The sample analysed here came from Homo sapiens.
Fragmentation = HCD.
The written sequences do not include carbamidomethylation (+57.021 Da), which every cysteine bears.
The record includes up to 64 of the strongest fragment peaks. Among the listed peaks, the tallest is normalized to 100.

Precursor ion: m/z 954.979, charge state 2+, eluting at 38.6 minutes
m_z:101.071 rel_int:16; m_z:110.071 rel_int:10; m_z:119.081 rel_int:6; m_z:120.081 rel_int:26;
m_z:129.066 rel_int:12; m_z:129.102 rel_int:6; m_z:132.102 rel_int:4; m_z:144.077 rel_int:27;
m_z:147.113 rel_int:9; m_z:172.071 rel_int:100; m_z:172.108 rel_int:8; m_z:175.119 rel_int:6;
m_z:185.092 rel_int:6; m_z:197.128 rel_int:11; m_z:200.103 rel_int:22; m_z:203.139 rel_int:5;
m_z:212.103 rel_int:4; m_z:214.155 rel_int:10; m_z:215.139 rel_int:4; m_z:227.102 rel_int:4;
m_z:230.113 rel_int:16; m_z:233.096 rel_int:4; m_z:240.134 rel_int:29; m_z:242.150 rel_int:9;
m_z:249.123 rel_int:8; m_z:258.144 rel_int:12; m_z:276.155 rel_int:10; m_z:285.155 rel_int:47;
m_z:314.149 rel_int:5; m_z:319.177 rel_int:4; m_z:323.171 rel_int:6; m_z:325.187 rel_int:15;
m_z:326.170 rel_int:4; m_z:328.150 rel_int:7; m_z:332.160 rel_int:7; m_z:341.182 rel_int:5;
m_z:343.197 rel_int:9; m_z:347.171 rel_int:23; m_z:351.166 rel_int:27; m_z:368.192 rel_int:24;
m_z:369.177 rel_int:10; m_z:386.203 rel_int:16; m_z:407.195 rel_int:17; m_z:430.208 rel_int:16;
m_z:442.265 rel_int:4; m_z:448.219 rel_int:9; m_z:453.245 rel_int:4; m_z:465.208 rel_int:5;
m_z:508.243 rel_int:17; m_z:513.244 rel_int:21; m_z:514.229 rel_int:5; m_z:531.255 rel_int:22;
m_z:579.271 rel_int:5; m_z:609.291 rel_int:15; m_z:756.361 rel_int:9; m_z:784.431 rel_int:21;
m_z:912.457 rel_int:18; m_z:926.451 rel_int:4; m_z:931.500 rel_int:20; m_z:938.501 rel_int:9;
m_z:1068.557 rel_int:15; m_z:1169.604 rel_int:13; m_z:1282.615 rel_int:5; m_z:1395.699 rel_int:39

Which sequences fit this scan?
(carb)-QLTQPETHFGREPAAAI
Confidence: 0.99

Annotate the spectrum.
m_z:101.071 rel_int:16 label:Q immonium; m_z:110.071 rel_int:10 label:H immonium; m_z:119.081 rel_int:6 label:?; m_z:120.081 rel_int:26 label:F immonium;
m_z:129.066 rel_int:12 label:?; m_z:129.102 rel_int:6 label:?; m_z:132.102 rel_int:4 label:y1; m_z:144.077 rel_int:27 label:a1;
m_z:147.113 rel_int:9 label:?; m_z:172.071 rel_int:100 label:b1; m_z:172.108 rel_int:8 label:?; m_z:175.119 rel_int:6 label:?;
m_z:185.092 rel_int:6 label:?; m_z:197.128 rel_int:11 label:LT-H2O internal; m_z:200.103 rel_int:22 label:?; m_z:203.139 rel_int:5 label:y2;
m_z:212.103 rel_int:4 label:TQ-H2O internal; m_z:214.155 rel_int:10 label:?; m_z:215.139 rel_int:4 label:LT internal; m_z:227.102 rel_int:4 label:PE internal;
m_z:230.113 rel_int:16 label:TQ internal; m_z:233.096 rel_int:4 label:?; m_z:240.134 rel_int:29 label:PAA internal; m_z:242.150 rel_int:9 label:?;
m_z:249.123 rel_int:8 label:?; m_z:258.144 rel_int:12 label:?; m_z:276.155 rel_int:10 label:?; m_z:285.155 rel_int:47 label:b2;
m_z:314.149 rel_int:5 label:?; m_z:319.177 rel_int:4 label:?; m_z:323.171 rel_int:6 label:?; m_z:325.187 rel_int:15 label:LTQ-H2O internal;
m_z:326.170 rel_int:4 label:?; m_z:328.150 rel_int:7 label:PET internal; m_z:332.160 rel_int:7 label:?; m_z:341.182 rel_int:5 label:?;
m_z:343.197 rel_int:9 label:LTQ internal; m_z:347.171 rel_int:23 label:?; m_z:351.166 rel_int:27 label:?; m_z:368.192 rel_int:24 label:b3-H2O;
m_z:369.177 rel_int:10 label:b3-NH3; m_z:386.203 rel_int:16 label:b3; m_z:407.195 rel_int:17 label:?; m_z:430.208 rel_int:16 label:?;
m_z:442.265 rel_int:4 label:y5; m_z:448.219 rel_int:9 label:?; m_z:453.245 rel_int:4 label:?; m_z:465.208 rel_int:5 label:PETH internal;
m_z:508.243 rel_int:17 label:?; m_z:513.244 rel_int:21 label:?; m_z:514.229 rel_int:5 label:?; m_z:531.255 rel_int:22 label:?;
m_z:579.271 rel_int:5 label:?; m_z:609.291 rel_int:15 label:?; m_z:756.361 rel_int:9 label:?; m_z:784.431 rel_int:21 label:y8;
m_z:912.457 rel_int:18 label:?; m_z:926.451 rel_int:4 label:?; m_z:931.500 rel_int:20 label:y9; m_z:938.501 rel_int:9 label:?;
m_z:1068.557 rel_int:15 label:y10; m_z:1169.604 rel_int:13 label:y11; m_z:1282.615 rel_int:5 label:?; m_z:1395.699 rel_int:39 label:y13

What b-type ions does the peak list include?
b1, b2 and b3.

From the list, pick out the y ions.
y1, y2, y5, y8, y9, y10, y11 and y13.

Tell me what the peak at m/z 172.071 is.
Identity of m/z 172.071: b1 - the first residue (Q), charge 1+.

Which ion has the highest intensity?
You are looking at b1 at m/z 172.071, which corresponds to the first residue (Q), charge 1+.